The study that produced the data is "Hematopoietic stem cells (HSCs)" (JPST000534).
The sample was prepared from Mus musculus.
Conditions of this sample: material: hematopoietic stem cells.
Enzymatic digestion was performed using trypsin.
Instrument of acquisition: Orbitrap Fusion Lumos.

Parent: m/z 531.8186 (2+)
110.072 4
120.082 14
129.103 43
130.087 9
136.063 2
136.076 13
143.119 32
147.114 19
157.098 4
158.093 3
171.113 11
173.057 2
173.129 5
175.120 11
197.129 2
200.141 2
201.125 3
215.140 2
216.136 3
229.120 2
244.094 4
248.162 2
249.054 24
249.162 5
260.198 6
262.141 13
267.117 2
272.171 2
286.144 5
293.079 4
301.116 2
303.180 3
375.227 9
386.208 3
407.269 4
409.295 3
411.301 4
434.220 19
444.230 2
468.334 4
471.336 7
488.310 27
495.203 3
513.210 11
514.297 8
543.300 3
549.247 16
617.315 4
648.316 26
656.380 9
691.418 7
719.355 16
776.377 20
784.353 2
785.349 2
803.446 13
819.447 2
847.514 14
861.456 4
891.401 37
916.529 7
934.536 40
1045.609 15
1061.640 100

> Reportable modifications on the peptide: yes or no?
Nope.

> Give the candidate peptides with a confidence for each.
KSGVGNIFIK
Assignment confidence: 0.99

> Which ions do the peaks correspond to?
147.114 y1, 260.198 y2, 407.269 y3, 691.418 y6, 847.514 y8, 934.536 y9, 216.136 b2, 543.300 b6, 656.380 b7, 803.446 b8, 916.529 b9, 129.103 y1-H2O, 130.087 y1-NH3, 120.082 immonium F

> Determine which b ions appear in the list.
b2, b6, b7, b8 and b9.